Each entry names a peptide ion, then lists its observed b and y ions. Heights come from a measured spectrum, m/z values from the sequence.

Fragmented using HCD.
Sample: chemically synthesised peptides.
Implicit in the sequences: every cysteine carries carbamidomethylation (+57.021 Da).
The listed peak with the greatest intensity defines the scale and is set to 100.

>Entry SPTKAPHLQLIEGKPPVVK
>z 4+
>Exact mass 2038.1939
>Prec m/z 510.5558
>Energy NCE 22
# MZ,I,Annotation
147.113,18,y1
185.092,11,b2
270.181,25,y5++
360.195,29,b7++
362.739,98,y7++
416.737,8,b8++
440.947,15,y12+++
442.302,7,y4
480.767,7,b9++
486.633,9,y13+++
500.956,14,b14+++
518.984,7,y14+++
533.307,7,b15+++
537.309,25,b10++
539.355,67,y5
540.345,17,y10++
542.663,15,y15+++
585.361,9,y16+++
593.851,22,b11++
598.681,15,b17+++
604.374,16,y11++
619.044,66,y17+++
631.703,61,b18+++
651.395,9,y18+++
658.372,100,b12++
660.916,31,y12++
686.883,46,b13++
719.383,9,b7
750.930,20,b14++
//

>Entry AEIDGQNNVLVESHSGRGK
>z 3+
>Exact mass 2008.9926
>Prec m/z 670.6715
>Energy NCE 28
# MZ,I,Annotation
147.113,1,y1
201.087,50,b2
314.171,7,b3
364.694,2,y7++
417.257,1,y4
429.198,6,b4
478.749,3,y9++
504.289,3,y5
535.291,6,y10++
584.825,3,y11++
641.847,6,y12++
698.868,23,y13++
728.380,5,y7
762.898,8,y14++
791.408,60,y15++
848.922,100,y16++
857.422,8,y8
905.464,54,y17++
956.491,5,y9
969.985,2,y18++
1069.575,7,y10
//

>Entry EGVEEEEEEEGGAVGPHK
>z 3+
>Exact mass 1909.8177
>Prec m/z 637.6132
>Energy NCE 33
# MZ,I,Annotation
147.113,22,y1
187.071,37,b2
269.161,4,y5++
284.172,11,y2
286.140,15,b3
333.190,4,y7++
361.701,10,y8++
381.224,28,y3
415.182,12,b4
426.222,8,y9++
438.246,90,y4
490.743,6,y10++
537.314,36,y5
544.225,8,b5
555.265,9,y11++
608.352,17,y6
619.786,13,y12++
665.373,29,y7
673.268,5,b6
684.307,19,y13++
722.394,100,y8
748.829,15,y14++
802.310,6,b7
813.350,11,y15++
851.437,48,y9
891.395,5,y17++
931.353,8,b8
980.480,32,y10
1109.522,19,y11
1238.565,9,y12
//

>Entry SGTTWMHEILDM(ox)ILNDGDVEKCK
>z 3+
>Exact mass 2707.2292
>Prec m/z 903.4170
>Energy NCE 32
# MZ,I,Annotation
147.113,25,y1
307.143,26,y2
564.281,23,y4
589.280,29,y10++
636.290,39,b11++
663.349,24,y5
709.808,38,b12++
835.398,52,y7
950.425,43,y8
954.458,25,y16++
1043.462,38,b9
1064.468,100,y9
1088.508,28,y18++
1156.546,28,b10
1177.552,70,y10
1271.573,30,b11
1418.608,38,b12
//

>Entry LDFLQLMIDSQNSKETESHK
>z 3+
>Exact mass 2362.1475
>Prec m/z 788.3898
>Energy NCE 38
# MZ,I,Annotation
147.113,32,y1
229.118,100,b2
284.172,25,y2
371.204,35,y3
376.187,82,b3
489.271,5,b4
500.246,5,y4
601.294,21,y5
617.329,7,b5
637.802,15,y11++
695.316,12,y12++
730.337,23,y6
751.858,11,y13++
817.378,23,y14++
858.432,18,y7
945.464,22,y8
1059.506,23,y9
1089.565,15,b9
1274.597,7,y11
1389.624,14,y12
//

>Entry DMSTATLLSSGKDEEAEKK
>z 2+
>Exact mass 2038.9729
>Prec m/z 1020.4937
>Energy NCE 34
# MZ,I,Annotation
147.113,34,y1
247.075,81,b2
275.208,45,y2
404.250,20,y3
607.239,36,b6
848.400,26,y7
897.460,29,y17++
1033.516,35,y9
1120.548,30,y10
1207.580,100,y11
1320.664,41,y12
//

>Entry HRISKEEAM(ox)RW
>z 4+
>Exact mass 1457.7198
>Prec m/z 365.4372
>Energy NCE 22
# MZ,I,Annotation
147.587,15,b2++
205.097,11,y1
251.145,10,b6+++
254.620,5,y3++
290.139,20,y4++
294.159,29,b7+++
311.693,27,b5++
317.838,61,b8+++
376.214,30,b6++
418.884,52,b10+++
440.735,42,b7++
441.228,29,y10+++
476.254,15,b8++
508.234,100,y3
526.745,6,y8++
579.271,69,y4
583.287,12,y9++
708.313,6,y5
//

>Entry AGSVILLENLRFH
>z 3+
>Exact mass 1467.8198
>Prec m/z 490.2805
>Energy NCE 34
# MZ,I,Annotation
129.066,40,b2
156.077,51,y1
216.098,40,b3
286.669,2,y4++
303.145,17,y2
315.166,11,b4
343.690,8,y5++
408.212,21,y6++
428.250,3,b5
459.246,24,y3
464.754,70,y7++
521.296,58,y8++
541.334,1,b6
572.330,19,y4
577.838,27,y9++
627.372,4,y10++
670.888,1,y11++
686.373,57,y5
699.399,1,y12++
815.416,100,y6
928.500,94,y7
1041.584,41,y8
1154.668,7,y9
//

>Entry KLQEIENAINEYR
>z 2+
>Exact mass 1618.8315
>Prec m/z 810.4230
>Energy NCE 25
# MZ,I,Annotation
175.119,18,y1
242.186,18,b2
338.182,53,y2
370.245,25,b3
467.225,13,y3
499.287,20,b4
581.268,38,y4
612.372,41,b5
641.836,3,b11++
689.833,32,y11++
694.352,25,y5
741.414,22,b6
746.376,18,y12++
765.389,26,y6
855.457,12,b7
879.432,48,y7
926.494,16,b8
1008.474,100,y8
1039.578,20,b9
1121.559,54,y9
1153.621,5,b10
1250.601,63,y10
1282.664,28,b11
1378.660,57,y11
1445.727,9,b12
1491.744,32,y12
//

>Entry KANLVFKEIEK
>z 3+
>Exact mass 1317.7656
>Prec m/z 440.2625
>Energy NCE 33
# MZ,I,Annotation
147.113,98,y1
200.139,25,b2
276.155,27,y2
314.182,24,b3
389.239,37,y3
397.226,16,y6++
427.266,47,b4
446.761,4,y7++
465.774,11,b8++
518.282,100,y4
526.335,31,b5
560.324,11,y9++
595.843,26,y10++
646.377,51,y5
673.403,20,b6
793.445,84,y6
892.514,31,y7
1005.598,7,y8
//

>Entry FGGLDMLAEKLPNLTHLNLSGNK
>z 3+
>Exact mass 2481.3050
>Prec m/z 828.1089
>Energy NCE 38
# MZ,I,Annotation
147.113,28,y1
205.097,51,b2
261.156,16,y2
262.119,100,b3
318.177,15,y3
405.209,29,y4
441.743,8,y8++
490.230,15,b5
518.293,13,y5
632.336,34,y6
654.357,18,y12++
745.420,34,y7
882.479,30,y8
983.527,32,y9
1175.613,14,b11
1307.707,61,y12
1420.791,9,y13
//

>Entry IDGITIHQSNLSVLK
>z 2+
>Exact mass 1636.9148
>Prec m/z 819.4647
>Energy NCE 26
# MZ,I,Annotation
147.113,14,y1
229.118,2,b2
260.197,37,y2
286.140,21,b3
359.265,8,y3
399.224,7,b4
446.297,10,y4
483.256,2,b9++
500.271,15,b5
513.291,14,y9++
569.833,6,y10++
613.356,4,b6
620.356,32,y11++
640.336,3,b12++
673.424,2,y6
676.898,9,y12++
705.409,100,y13++
746.412,3,b14++
750.414,17,b7
760.456,20,y7
762.923,18,y14++
878.473,10,b8
888.515,34,y8
965.505,3,b9
1025.574,77,y9
1079.548,4,b10
1138.658,20,y10
1192.632,7,b11
1239.706,33,y11
1378.733,10,b13
1491.817,8,b14
//

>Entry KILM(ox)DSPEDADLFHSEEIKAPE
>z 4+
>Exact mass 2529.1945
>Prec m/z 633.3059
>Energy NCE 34
# MZ,I,Annotation
148.060,10,y1
242.186,6,b2
245.113,100,y2
251.657,3,b4++
309.170,3,b5++
316.150,17,y3
352.686,8,b6++
355.270,8,b3
401.212,1,b7++
444.245,6,y4
451.727,1,y8++
465.734,1,b8++
502.306,5,b4
520.256,5,y9++
523.247,1,b9++
557.329,2,y5
593.791,3,y10++
609.620,7,y16+++
616.279,1,b11++
617.333,8,b5
650.333,3,y11++
686.372,8,y6
704.365,20,b6
707.846,4,y12++
743.365,5,y13++
800.878,4,y14++
801.374,4,y21+++
815.415,1,y7
865.399,2,y15++
902.447,2,y8
913.926,2,y16++
930.460,2,b8
1039.505,2,y9
1045.487,2,b9
1186.574,1,y10
//